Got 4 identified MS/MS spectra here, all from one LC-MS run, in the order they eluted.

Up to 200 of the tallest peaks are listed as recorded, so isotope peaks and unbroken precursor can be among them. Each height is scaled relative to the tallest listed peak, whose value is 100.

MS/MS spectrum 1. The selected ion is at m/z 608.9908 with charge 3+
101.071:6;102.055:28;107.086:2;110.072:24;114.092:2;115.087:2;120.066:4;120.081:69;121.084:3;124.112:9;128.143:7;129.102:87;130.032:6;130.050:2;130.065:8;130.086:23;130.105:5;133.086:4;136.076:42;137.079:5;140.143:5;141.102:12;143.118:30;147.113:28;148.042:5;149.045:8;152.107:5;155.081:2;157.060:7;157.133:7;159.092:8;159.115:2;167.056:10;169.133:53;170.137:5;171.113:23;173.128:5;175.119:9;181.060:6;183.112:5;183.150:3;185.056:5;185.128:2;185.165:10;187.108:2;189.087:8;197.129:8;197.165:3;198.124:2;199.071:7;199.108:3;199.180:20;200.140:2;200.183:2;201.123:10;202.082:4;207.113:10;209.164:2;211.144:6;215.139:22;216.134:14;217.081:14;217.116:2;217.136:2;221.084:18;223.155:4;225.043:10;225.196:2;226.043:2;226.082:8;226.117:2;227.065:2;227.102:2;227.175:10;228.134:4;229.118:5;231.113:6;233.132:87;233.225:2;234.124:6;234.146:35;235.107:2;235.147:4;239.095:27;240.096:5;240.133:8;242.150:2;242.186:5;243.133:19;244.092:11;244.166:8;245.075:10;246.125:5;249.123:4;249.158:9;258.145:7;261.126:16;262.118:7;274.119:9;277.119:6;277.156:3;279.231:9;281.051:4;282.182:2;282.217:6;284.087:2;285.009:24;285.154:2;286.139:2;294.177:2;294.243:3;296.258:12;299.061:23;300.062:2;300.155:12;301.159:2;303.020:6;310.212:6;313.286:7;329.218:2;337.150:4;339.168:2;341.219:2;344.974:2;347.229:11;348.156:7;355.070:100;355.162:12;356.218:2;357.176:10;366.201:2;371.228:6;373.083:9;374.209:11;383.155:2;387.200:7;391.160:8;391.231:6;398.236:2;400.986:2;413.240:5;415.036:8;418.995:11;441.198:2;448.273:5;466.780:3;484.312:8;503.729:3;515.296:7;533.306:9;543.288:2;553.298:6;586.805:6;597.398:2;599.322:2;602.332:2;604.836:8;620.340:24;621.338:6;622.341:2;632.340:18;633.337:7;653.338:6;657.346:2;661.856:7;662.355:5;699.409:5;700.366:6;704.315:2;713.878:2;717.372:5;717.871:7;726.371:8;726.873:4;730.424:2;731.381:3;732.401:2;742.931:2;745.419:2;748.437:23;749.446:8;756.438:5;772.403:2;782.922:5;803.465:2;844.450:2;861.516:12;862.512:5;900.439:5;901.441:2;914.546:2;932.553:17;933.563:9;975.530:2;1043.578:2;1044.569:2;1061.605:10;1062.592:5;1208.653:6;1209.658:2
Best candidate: M(ox)IIENFEALKSWLSK
Confidence in the match: near certain
Modified residues: oxidation on M1; Precursor error: +0.8 ppm; Share of listed intensity explained: 39%; Protein: RNA-binding protein 26 (RBM26, Q5T8P6)
Peak identities: 102.055 [imm(E)], 120.081 [imm(F)], 121.084 [imm(F) M+1], 129.102 [y1-18], 130.086 [y1-17], 147.113 [y1], 159.092 [imm(W)], 197.129 [b2-64], 216.134 [y2-18], 217.116 [y2-17], 217.136 [y2-18 M+1], 233.132 [a2], 234.146 [y2], 235.147 [y2 M+1], 261.126 [b2], 310.212 [b3-64], 329.218 [y3-18], 339.168 [internal-IEN-18], 347.229 [y3], 348.156 [internal-FEA], 356.218 [internal-IIE], 357.176 [internal-IEN], 366.201 [y6-17(2+)], 374.209 [b3], 387.200 [internal-SWL], 391.160 [internal-ENF], 466.780 [y8(2+)], 515.296 [y4-18], 533.306 [y4], 553.298 [b5-64], 602.332 [y5-18], 604.836 [y10(2+)], 620.340 [y5], 621.338 [y5 M+1], 622.341 [y5 M+2], 653.338 [y11-17(2+)], 661.856 [y11(2+)], 662.355 [y11(2+) M+1], 700.366 [b6-64], 717.372 [y12-18(2+)], 717.871 [y12-17(2+)], 726.371 [y12(2+)], 726.873 [y12(2+) M+1], 730.424 [y6-18], 748.437 [y6], 749.446 [y6 M+1], 782.922 [y13(2+)], 861.516 [y7], 862.512 [y7 M+1], 900.439 [b8-64], 901.441 [b8-64 M+1], 914.546 [y8-18], 932.553 [y8], 933.563 [y8 M+1], 1043.578 [y9-18], 1061.605 [y9], 1208.653 [y10], 1209.658 [y10 M+1]

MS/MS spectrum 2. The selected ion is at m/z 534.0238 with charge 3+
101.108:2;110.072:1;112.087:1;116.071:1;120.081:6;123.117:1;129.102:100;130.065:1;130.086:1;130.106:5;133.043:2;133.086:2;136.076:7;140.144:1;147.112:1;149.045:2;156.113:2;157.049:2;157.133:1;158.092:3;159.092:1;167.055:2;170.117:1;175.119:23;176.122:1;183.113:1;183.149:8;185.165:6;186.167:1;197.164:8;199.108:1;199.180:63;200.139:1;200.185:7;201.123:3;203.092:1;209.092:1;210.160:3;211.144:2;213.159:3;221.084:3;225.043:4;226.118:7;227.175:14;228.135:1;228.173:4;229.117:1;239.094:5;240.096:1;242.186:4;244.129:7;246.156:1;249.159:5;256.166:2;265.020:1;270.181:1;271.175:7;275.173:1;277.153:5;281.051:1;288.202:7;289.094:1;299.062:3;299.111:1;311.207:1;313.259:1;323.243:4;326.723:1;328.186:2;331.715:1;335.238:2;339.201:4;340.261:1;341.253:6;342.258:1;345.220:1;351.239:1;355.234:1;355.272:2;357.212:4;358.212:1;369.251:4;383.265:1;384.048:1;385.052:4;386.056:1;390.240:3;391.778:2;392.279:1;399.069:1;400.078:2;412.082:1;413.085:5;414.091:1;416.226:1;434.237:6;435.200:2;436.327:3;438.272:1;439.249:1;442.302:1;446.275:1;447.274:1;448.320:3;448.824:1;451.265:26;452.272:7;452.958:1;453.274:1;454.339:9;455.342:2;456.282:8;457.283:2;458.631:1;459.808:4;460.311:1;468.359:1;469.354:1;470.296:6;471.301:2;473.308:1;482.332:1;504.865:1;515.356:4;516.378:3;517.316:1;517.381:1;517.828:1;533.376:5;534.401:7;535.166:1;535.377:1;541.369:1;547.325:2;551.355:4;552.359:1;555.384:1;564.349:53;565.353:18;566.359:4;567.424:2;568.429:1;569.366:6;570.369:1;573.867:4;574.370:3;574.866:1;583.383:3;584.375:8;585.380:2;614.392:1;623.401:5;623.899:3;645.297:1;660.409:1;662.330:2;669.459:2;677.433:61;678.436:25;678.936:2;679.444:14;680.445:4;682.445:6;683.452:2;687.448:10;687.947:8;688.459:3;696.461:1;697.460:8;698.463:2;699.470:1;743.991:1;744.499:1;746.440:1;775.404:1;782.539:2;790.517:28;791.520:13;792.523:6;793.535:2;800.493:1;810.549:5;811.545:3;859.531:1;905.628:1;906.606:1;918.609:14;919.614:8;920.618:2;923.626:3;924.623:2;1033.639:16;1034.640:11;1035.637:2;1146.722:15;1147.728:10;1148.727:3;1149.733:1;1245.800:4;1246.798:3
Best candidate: LIKVLDKLLLYLR
Confidence in the match: near certain
Modified residues: none; Precursor error: +0.5 ppm; Share of listed intensity explained: 67%; Protein: Serrate RNA effector molecule homolog (SRRT, Q9BXP5)
Peak identities: 101.108 [imm(K)], 112.087 [imm(R-17)], 136.076 [imm(Y)], 158.092 [y1-17], 175.119 [y1], 176.122 [y1 M+1], 185.165 [internal-VL-28], 186.167 [internal-VL-28 M+1], 199.180 [a2], 200.185 [a2 M+1], 201.123 [internal-LD-28], 213.159 [internal-VL], 227.175 [b2], 229.117 [internal-LD], 242.186 [internal-IK], 244.129 [internal-DK], 249.159 [internal-LY-28], 271.175 [y2-17], 277.153 [internal-LY], 288.202 [y2], 328.186 [internal-VLD], 340.261 [internal-LLL], 341.253 [internal-IKV], 342.258 [internal-IKV M+1], 355.272 [b3], 357.212 [internal-LDK], 358.212 [internal-LDK M+1], 390.240 [internal-LLY], 434.237 [y3-17], 436.327 [b4-18], 451.265 [y3], 452.272 [y3 M+1], 453.274 [y3 M+2], 454.339 [b4], 455.342 [b4 M+1], 456.282 [internal-KVLD], 457.283 [internal-KVLD M+1], 458.631 [y11(3+)], 459.808 [y7(2+)], 460.311 [y7(2+) M+1], 470.296 [internal-LDKL], 471.301 [internal-LDKL M+1], 517.316 [y8(2+)], 547.325 [y4-17], 564.349 [y4], 565.353 [y4 M+1], 566.359 [y4 M+2], 567.424 [b5], 568.429 [b5 M+1], 573.867 [y9(2+)], 574.370 [y9(2+) M+1], 574.866 [y9(2+) M+2], 614.392 [y10-18(2+)], 623.401 [y10(2+)], 623.899 [y10(2+) M+1], 660.409 [y5-17], 677.433 [y5], 678.436 [y5 M+1], 679.444 [y5 M+2], 680.445 [y5 M+3], 682.445 [b6], 683.452 [b6 M+1], 687.448 [y11(2+)], 687.947 [y11(2+) M+1], 743.991 [y12(2+)], 744.499 [y12(2+) M+1], 790.517 [y6], 791.520 [y6 M+1], 792.523 [y6 M+2], 810.549 [b7], 811.545 [b7 M+1], 905.628 [b8-18], 906.606 [b8-17], 918.609 [y7], 919.614 [y7 M+1], 920.618 [y7 M+2], 923.626 [b8], 924.623 [b8 M+1], 1033.639 [y8], 1034.640 [y8 M+1], 1035.637 [y8 M+2], 1146.722 [y9], 1147.728 [y9 M+1], 1148.727 [y9 M+2], 1149.733 [y9 M+3], 1245.800 [y10], 1246.798 [y10 M+1]

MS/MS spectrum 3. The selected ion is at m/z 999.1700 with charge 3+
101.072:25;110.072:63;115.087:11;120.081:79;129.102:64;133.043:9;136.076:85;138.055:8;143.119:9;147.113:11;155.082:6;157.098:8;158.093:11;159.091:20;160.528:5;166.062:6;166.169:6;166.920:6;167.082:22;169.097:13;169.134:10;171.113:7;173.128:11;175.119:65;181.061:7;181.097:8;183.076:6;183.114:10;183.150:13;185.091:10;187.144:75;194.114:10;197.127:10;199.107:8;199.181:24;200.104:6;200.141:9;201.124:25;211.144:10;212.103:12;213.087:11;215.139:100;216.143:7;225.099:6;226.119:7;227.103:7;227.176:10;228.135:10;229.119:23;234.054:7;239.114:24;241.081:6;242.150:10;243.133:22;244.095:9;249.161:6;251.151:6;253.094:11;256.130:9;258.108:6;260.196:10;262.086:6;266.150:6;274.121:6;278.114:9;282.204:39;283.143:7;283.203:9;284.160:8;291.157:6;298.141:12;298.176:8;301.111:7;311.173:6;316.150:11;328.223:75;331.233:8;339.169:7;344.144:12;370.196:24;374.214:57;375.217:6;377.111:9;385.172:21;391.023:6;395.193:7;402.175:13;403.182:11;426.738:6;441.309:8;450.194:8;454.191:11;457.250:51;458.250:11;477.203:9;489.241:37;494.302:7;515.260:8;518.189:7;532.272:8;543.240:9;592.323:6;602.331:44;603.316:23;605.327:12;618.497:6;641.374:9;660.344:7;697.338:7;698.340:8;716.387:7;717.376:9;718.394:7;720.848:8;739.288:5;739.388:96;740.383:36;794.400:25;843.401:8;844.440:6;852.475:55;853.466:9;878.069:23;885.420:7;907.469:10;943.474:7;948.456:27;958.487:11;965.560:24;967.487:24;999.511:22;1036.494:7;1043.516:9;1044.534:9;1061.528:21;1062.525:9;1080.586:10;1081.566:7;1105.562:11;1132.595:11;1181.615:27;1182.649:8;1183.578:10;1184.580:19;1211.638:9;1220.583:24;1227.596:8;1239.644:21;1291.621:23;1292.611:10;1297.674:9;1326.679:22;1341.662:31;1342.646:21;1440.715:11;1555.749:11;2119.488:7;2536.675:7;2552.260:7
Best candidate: TLLIVSHDQGFLDDVC(cam)TDIIHLDAQR isolated at M+1
Confidence in the match: very likely
Modified residues: carbamidomethylation on C16; Share of listed intensity explained: 43%; Protein: ATP-binding cassette sub-family F member 1 (ABCF1, Q8NE71)
Peak identities: 101.072 [imm(Q)], 110.072 [imm(H)], 120.081 [imm(F)], 133.043 [imm(C(cam))], 158.093 [y1-17], 175.119 [y1], 187.144 [a2], 197.127 [b2-18], 199.181 [internal-LL-28], 200.104 [internal-AQ], 201.124 [internal-LD-28], 215.139 [b2], 216.143 [b2 M+1], 225.099 [internal-SH], 227.176 [internal-LL], 229.119 [internal-LD], 244.095 [internal-DQ], 251.151 [internal-IH], 253.094 [internal-HD], 262.086 [internal-C(cam)T], 328.223 [b3], 344.144 [internal-LDD], 370.196 [y6(2+)], 374.214 [y3], 375.217 [y3 M+1], 377.111 [internal-C(cam)TD], 426.738 [y7(2+)], 441.309 [b4], 489.241 [y4], 532.272 [y9-17(2+)], 602.331 [y5], 739.388 [y6], 852.475 [y7], 965.560 [y8], 1080.586 [y9], 1181.615 [y10], 1211.638 [b11], 1341.662 [y11], 1440.715 [y12], 1555.749 [y13]

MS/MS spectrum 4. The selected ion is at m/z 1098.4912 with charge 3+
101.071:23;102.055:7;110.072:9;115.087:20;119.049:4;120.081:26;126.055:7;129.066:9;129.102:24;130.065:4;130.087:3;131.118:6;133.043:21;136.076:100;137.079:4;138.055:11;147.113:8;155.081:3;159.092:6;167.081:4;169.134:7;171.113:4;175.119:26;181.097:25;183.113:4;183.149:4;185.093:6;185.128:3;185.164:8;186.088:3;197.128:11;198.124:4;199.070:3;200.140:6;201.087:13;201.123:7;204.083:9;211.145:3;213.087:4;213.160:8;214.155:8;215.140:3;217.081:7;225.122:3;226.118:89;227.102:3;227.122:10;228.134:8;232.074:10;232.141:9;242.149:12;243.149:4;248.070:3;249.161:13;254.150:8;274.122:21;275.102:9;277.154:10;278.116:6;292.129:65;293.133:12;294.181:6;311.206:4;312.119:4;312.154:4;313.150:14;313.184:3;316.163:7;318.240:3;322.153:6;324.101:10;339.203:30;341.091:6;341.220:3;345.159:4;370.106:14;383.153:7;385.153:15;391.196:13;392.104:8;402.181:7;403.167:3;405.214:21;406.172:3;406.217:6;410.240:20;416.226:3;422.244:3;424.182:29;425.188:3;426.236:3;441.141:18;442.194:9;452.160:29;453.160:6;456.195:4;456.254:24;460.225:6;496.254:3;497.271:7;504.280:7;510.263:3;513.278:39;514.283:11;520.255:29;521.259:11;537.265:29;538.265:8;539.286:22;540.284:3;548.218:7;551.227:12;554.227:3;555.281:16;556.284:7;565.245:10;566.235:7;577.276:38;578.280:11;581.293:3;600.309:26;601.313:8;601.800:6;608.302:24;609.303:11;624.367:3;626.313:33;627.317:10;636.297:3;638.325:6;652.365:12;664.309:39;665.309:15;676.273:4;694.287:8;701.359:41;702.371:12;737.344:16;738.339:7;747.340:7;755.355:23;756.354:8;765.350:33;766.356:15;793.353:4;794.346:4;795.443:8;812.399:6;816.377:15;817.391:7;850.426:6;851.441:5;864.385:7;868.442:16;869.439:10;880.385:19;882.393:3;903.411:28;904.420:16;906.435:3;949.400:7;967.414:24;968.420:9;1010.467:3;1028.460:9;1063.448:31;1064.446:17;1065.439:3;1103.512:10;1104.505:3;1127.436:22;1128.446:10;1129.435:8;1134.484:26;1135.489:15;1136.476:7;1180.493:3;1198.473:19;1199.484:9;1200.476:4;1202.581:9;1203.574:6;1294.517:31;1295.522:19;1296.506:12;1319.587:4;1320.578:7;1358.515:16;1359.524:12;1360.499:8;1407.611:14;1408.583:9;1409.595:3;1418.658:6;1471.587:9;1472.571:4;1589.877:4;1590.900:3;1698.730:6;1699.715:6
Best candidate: ESPQLAELC(cam)YQVIYQLC(cam)AC(cam)SDTSGPTM(ox)R
Confidence in the match: near certain
Modified residues: carbamidomethylation on C9, carbamidomethylation on C17, carbamidomethylation on C19 and oxidation on M27; Precursor error: +0.3 ppm; Share of listed intensity explained: 60%; Protein: Nuclear pore complex protein Nup205 (NUP205, Q92621)
Peak identities: 101.071 [imm(Q)], 102.055 [a1], 133.043 [imm(C(cam))], 136.076 [imm(Y)], 137.079 [imm(Y) M+1], 175.119 [y1], 199.070 [b2-18], 217.081 [b2], 313.150 [internal-SPQ], 313.184 [internal-QLA], 322.153 [y2], 339.203 [internal-PQL], 341.220 [internal-QVI], 345.159 [internal-LC(cam)A], 385.153 [internal-ELC(cam)-18], 391.196 [internal-YQV], 392.104 [internal-C(cam)AC(cam)], 402.181 [internal-QLC(cam)], 403.167 [internal-ELC(cam)], 405.214 [internal-IYQ], 406.172 [y3-17], 406.217 [internal-IYQ M+1], 410.240 [internal-PQLA], 424.182 [b4-18], 425.188 [b4-18 M+1], 426.236 [internal-SPQL], 442.194 [b4], 452.160 [internal-C(cam)YQ], 453.160 [internal-C(cam)YQ M+1], 456.254 [y4-64], 504.280 [internal-YQVI], 513.278 [y5-64], 514.283 [y5-64 M+1], 520.255 [y4], 521.259 [y4 M+1], 537.265 [b5-18], 538.265 [b5-18 M+1], 539.286 [internal-PQLAE], 540.284 [internal-PQLAE M+1], 551.227 [internal-C(cam)YQV], 555.281 [b5], 556.284 [b5 M+1], 565.245 [internal-LC(cam)YQ], 577.276 [y5], 578.280 [y5 M+1], 600.309 [y6-64], 601.313 [y6-64 M+1], 608.302 [b6-18], 609.303 [b6-18 M+1], 626.313 [b6], 627.317 [b6 M+1], 652.365 [internal-PQLAEL], 664.309 [y6], 665.309 [y6 M+1], 701.359 [y7-64], 737.344 [b7-18], 747.340 [y7-18], 755.355 [b7], 756.354 [b7 M+1], 765.350 [y7], 766.356 [y7 M+1], 850.426 [b8-18], 868.442 [b8], 869.439 [b8 M+1], 880.385 [y8], 903.411 [y9-64], 904.420 [y9-64 M+1], 949.400 [y9-18], 967.414 [y9], 968.420 [y9 M+1], 1010.467 [b9-18], 1028.460 [b9], 1063.448 [y10-64], 1064.446 [y10-64 M+1], 1127.436 [y10], 1128.446 [y10 M+1], 1134.484 [y11-64], 1135.489 [y11-64 M+1], 1198.473 [y11], 1199.484 [y11 M+1], 1294.517 [y12-64], 1295.522 [y12-64 M+1], 1319.587 [b11], 1358.515 [y12], 1359.524 [y12 M+1], 1418.658 [b12], 1471.587 [y13], 1698.730 [y15-64]

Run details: Source species: Homo sapiens. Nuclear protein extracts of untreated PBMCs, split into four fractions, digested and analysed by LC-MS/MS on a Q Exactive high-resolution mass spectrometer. The sample: material: peripheral blood mononuclear cells; treatment: untreated control; extract: nuclear proteins; method: Q Exactive LC-MS/MS. The protein sample was treated with trypsin for digestion. The spectra were recorded with HCD fragmentation.